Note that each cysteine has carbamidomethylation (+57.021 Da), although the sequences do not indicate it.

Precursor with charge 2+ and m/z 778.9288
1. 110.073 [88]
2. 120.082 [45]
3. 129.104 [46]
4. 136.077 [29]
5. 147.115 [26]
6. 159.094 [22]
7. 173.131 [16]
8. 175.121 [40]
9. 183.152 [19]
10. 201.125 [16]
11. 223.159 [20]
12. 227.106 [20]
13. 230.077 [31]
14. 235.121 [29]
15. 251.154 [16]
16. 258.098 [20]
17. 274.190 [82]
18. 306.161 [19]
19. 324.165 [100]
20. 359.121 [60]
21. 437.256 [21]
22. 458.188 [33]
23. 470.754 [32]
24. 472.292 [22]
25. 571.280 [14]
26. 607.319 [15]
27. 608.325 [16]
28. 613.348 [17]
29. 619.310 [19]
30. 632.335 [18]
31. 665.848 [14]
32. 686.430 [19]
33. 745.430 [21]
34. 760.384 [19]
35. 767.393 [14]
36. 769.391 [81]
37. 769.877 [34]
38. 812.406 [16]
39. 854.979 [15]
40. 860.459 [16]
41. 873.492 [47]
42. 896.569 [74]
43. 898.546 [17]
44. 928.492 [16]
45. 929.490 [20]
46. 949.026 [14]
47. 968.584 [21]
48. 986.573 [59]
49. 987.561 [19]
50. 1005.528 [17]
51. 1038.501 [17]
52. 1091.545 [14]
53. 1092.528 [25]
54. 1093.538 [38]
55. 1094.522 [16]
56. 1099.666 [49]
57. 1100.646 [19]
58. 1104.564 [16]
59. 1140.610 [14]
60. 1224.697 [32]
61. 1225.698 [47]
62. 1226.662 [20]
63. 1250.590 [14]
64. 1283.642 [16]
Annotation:
175.121  y1
274.190  y2
632.335  y5
745.430  y6
873.492  y7
986.573  y8
1099.666  y9
230.077  b2
359.121  b3
458.188  b4
571.280  b5
812.406  b7
1283.642  b11
Proposed sequence: DNEVLLQIDKDVR 99%
Modifications: none
Calculated mass: 1555.8206 Da
Mass error: +14.4 ppm
Explained intensity: 26%
Cleavages seen: 9 of 12
Stretches of unproven order: D1-N2, D9-D11

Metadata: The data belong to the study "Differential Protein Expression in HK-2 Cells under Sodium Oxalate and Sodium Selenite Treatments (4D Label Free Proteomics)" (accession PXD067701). The origin of the sample is Homo sapiens. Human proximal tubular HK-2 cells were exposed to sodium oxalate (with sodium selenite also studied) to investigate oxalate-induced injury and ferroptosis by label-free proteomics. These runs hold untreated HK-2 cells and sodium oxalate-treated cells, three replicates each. The sample: strain: HK-2; material: cells. Proteins were digested with trypsin. Instrument: Q Exactive; fragmentation: HCD.